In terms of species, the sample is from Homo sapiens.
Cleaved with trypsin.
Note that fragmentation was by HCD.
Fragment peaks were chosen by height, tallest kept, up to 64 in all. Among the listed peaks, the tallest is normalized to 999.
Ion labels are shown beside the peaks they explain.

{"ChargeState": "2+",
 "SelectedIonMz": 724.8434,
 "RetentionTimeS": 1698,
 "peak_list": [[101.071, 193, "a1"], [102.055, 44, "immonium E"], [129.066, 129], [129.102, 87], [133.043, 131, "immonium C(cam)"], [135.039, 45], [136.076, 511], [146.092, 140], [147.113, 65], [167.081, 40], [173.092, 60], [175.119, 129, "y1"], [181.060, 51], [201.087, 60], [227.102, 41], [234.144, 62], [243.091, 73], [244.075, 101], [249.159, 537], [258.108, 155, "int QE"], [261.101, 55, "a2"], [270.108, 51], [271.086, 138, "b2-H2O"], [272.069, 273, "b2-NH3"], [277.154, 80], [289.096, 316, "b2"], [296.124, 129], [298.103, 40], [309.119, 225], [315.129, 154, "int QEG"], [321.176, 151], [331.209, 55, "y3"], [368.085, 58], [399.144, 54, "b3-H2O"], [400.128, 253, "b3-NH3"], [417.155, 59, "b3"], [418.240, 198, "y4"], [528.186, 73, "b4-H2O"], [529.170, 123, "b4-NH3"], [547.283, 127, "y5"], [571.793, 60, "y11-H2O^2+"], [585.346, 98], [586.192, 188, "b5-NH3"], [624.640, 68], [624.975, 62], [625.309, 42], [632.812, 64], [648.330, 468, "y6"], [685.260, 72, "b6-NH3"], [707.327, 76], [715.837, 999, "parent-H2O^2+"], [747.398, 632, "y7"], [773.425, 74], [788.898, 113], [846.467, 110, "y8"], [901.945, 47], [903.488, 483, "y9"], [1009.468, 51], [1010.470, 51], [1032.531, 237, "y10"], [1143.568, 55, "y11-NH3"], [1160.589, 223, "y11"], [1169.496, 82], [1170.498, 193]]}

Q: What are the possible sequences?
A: QC(cam)QEGVVTESGVR
Estimated confidence: confident

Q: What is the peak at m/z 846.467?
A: At m/z 846.467 the ion is y8, which denotes the last 8 residues (VVTESGVR), charge 1+.

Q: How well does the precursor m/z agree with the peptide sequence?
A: The calculated m/z is 724.8435, so the error is -0.2 ppm.

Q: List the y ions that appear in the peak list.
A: y1, y3, y4, y5, y6, y7, y8, y9, y10 and y11.

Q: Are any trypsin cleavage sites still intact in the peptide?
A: None present.